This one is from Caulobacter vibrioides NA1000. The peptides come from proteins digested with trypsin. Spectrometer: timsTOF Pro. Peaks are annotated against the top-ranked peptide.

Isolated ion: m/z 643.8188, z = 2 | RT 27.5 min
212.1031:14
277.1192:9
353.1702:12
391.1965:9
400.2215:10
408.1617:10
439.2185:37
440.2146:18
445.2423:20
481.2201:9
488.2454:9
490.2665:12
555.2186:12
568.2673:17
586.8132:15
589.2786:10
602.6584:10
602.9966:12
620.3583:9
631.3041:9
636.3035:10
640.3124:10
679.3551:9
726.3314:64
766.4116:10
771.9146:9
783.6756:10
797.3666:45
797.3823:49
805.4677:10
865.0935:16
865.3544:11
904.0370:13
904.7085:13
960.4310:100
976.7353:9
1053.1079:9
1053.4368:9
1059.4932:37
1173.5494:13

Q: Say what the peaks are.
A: 439.22 (y(3)); 568.27 (y(4)); 726.33 (y(6)); 797.37 (y(7)); 960.43 (y(8)); 1059.49 (y(9)); 1173.55 (y(10)); 490.27 (b(4)); 631.30 (b(6)-NH3)

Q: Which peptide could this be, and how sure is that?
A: LNVYASAEYEK
Certainty: very strong

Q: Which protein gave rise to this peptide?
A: TonB-dependent outer membrane receptor ChvT (chvT, A0A0H3CCA6), residues 215 to 225.